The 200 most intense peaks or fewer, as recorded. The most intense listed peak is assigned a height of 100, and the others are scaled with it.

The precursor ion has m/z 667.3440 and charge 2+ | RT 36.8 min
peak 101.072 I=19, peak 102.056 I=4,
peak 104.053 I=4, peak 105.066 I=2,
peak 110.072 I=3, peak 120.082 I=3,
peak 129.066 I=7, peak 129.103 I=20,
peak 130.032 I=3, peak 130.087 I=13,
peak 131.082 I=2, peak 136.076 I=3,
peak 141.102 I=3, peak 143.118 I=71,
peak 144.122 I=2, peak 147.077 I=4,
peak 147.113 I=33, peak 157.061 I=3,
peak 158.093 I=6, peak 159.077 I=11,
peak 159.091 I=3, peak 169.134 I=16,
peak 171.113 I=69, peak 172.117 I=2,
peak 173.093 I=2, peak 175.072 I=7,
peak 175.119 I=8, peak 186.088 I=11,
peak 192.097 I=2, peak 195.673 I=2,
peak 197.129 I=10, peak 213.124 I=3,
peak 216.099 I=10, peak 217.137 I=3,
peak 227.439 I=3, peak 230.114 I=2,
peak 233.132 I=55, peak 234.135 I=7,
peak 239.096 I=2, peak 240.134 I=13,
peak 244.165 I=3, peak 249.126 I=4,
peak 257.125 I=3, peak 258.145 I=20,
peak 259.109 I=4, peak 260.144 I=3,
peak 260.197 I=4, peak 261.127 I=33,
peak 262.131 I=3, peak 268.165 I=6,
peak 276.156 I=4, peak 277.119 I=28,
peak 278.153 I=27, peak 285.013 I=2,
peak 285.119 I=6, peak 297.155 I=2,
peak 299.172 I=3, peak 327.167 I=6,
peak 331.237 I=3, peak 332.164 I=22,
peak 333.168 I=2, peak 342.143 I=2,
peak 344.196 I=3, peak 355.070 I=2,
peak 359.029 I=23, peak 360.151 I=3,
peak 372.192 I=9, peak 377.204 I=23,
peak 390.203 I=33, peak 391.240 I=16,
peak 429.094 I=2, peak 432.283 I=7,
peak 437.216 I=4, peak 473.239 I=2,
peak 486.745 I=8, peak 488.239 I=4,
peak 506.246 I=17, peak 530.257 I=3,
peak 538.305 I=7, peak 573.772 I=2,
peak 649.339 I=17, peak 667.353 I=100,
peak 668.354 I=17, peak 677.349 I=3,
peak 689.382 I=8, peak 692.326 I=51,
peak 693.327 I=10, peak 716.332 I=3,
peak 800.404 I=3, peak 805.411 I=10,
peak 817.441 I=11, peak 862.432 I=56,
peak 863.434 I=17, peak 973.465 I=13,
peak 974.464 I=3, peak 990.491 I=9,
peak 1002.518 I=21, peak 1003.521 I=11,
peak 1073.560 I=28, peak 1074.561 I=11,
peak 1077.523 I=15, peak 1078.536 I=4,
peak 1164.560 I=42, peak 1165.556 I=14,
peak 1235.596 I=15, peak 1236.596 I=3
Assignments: 233.13 a2; 261.13 b2; 147.11 y1; 1073.56 y11; 332.16 b3; 1002.52 y10; 129.10 y1-H2O; 101.07 Q immonium; 130.09 y1-NH3; 1074.56 y11 M+1; 1003.52 y10 M+1; 817.44 y8; 197.13 b2-CH4SO; 689.38 y7; 234.14 a2 M+1; 432.28 y4; 268.17 b3-CH4SO; 104.05 M immonium; 260.20 y2; 331.24 y3; 262.13 b2 M+1; 257.13 int(AGQ); 333.17 b3 M+1
Likeliest peptide: M(+15.99)LAGQQDAATALK
Confidence: 0.99
Modified residues: oxidation on M1
Chemical formula: C55H96N16O20S
Calculated monoisotopic mass: 1332.6708 Da
Error: +2.0 ppm
Intensity explained: 26%
Backbone bonds with an ion: 8 of 12
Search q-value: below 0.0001
Protein match: sn-glycerol-3-phosphate-binding periplasmic protein UgpB (Pden_4190, A1B9R0)
Precursor neutral mass: 1332.673 Da
Residues the ladder does not order: M1-L2, G4-Q5, D7-A9

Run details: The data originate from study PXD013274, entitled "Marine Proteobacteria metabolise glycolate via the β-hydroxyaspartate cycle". The sample was prepared from Paracoccus denitrificans PD1222. The sample: strain: PD1222; material: cells; time: mid-exponential phase; extract: SDS lysate, tryptic peptides (SP3). Digestion of the proteins employed trypsin. Acquisition instrument: Q Exactive.